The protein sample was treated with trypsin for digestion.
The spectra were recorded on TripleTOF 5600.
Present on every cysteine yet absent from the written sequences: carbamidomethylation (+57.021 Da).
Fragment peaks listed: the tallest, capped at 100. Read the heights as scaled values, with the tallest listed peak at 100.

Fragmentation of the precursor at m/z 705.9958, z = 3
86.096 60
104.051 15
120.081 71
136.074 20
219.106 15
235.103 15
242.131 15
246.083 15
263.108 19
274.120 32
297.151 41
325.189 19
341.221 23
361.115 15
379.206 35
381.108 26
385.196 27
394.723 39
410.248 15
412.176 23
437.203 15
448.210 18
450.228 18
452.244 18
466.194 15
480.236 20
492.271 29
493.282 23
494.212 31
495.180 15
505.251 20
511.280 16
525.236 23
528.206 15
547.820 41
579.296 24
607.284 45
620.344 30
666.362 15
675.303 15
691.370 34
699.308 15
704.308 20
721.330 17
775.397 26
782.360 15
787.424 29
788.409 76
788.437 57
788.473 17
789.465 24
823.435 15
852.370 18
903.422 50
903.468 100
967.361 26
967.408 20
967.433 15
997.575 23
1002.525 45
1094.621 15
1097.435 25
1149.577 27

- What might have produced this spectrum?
  LCYGLNMDFVDPAQITMK (confidence 99%)

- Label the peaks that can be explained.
  - 86.096: Imm-L/I
- 104.051: Imm-M
- 120.081: Imm-F
- 136.074: Imm-Y
- 274.120: b2
- 361.115: internal NMD
- 379.206: y3
- 394.723: y7(2+)
- 494.212: b4
- 579.296: a5
- 607.284: b5
- 620.344: y5
- 691.370: y6
- 704.308: b6-NH3
- 721.330: b6
- 788.437: y7
- 852.370: b7
- 903.468: y8
- 967.408: b8
- 1002.525: y9
- 1097.435: b9-NH3
- 1149.577: y10

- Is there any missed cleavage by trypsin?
  The peptide contains none.

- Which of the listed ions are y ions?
  y3, y5, y6, y7, y8, y9 and y10.

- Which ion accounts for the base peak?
  Peak m/z 903.468 -> y8: the last 8 residues (DPAQITMK), charge 1+.

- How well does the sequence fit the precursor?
  By calculation the m/z is 706.0019, which means an error of -8.7 ppm.